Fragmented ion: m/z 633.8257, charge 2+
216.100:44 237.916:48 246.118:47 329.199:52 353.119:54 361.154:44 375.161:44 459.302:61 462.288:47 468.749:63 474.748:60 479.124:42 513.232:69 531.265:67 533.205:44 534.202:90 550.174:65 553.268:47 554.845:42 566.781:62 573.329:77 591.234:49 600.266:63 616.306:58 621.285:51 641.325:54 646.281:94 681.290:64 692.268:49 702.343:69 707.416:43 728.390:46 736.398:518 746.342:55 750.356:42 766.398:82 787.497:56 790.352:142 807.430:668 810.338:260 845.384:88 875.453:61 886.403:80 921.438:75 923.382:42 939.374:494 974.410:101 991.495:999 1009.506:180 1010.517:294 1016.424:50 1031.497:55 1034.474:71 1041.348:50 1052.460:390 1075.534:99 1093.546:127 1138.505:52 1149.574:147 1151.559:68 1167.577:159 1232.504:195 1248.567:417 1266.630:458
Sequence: VGTW[+15.9949]AYNLQAK, 90%
Modifications: oxidation on W4 | Monoisotopic mass: 1265.6404 Da | Mass error: -2.8 ppm | Backbone bonds with an ion: 6 of 10 | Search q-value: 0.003 | From protein: Calcium-activated chloride channel regulator 4 (CLCA4, Q14CN2) | Position in protein: 562-572 | Taxon: Homo sapiens | Measured neutral mass: 1265.637 Da
Assigned peaks:
573.329: y5
736.398: y6
807.430: y7
1009.506: y8
1167.577: y10
531.265: b5
921.438: b8
1093.546: y9-NH3
1149.574: y10-H2O
790.352: b7-H2O
1031.497: b9-H2O

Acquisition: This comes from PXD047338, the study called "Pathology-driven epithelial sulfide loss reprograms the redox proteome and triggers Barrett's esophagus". Taxon: Homo sapiens. The sample: material: esophageal biopsy. The digest was prepared with trypsin. The measurements were made on timsTOF Pro 2.